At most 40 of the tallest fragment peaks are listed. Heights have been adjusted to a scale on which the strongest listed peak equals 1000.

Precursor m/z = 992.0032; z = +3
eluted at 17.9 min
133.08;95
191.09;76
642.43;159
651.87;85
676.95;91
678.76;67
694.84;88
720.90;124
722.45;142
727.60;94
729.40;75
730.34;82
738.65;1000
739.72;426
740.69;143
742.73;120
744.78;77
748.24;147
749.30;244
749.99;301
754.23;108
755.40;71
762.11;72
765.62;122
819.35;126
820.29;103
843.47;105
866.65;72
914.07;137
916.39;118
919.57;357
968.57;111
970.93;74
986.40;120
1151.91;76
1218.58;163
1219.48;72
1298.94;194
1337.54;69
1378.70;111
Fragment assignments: 191.09 = a2, 676.95 = y6, 730.34 = y7-18, 748.24 = y7, 762.11 = y14-18^2, 819.35 = y15^2, 916.39 = y17^2, 919.57 = y24^3, 968.57 = y25^3, 1151.91 = y21-18^2, 1218.58 = y22^2, 1337.54 = b11, 1378.70 = y24^2
Peptide matches:
1) AFC[+57.0215]C[+57.0215]DEC[+57.0215]AEGHPDHAGC[+57.0215]DHAGC[+57.0215]SC[+57.0215]HG: probable
Chemical formula: C113H160N40O44S6 | Theoretical neutral mass: 2972.9836 Da | Precursor error: +1.4 ppm | Intensity explained: 27% | Cleavages seen: 7 of 25 | Neutral mass: 2972.988 Da

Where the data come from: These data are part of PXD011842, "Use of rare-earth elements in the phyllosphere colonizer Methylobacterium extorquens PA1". The sample derives from Methylorubrum extorquens PA1. Conditions of this sample: strain: PA1; material: bacterial cells. Cleavage enzyme: trypsin. Instrument: Orbitrap Fusion, HCD. Fragment m/z values are accurate only to about 0.5.